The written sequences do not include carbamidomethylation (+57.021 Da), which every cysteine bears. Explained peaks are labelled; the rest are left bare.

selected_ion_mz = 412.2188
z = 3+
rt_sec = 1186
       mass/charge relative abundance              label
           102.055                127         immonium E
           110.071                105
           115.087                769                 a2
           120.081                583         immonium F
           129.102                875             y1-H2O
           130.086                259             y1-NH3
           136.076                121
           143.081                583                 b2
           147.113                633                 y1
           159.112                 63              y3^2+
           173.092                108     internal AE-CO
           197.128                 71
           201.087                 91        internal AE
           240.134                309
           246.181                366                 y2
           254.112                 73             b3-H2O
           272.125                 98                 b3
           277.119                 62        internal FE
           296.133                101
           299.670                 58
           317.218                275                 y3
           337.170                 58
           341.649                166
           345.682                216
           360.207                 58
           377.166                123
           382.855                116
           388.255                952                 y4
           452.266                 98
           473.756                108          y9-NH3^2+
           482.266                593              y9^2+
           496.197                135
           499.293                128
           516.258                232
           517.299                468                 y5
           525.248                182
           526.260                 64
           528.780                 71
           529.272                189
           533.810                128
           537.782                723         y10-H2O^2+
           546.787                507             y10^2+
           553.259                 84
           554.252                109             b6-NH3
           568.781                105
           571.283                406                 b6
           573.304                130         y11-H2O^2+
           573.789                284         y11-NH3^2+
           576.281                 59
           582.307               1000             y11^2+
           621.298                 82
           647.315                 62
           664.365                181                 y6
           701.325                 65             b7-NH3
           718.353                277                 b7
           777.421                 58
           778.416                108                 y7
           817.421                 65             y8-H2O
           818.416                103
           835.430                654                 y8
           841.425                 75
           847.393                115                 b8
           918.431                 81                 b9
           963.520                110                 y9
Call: AAEKGNFEAAVK (99%)
Chemical formula: C54H87N15O18 | Calculated monoisotopic mass: 1233.6354 Da | Order taken from the database: none

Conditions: Recorded for this sample: run type: standard. Fragmentation method: HCD. Origin: chemical peptide synthesis.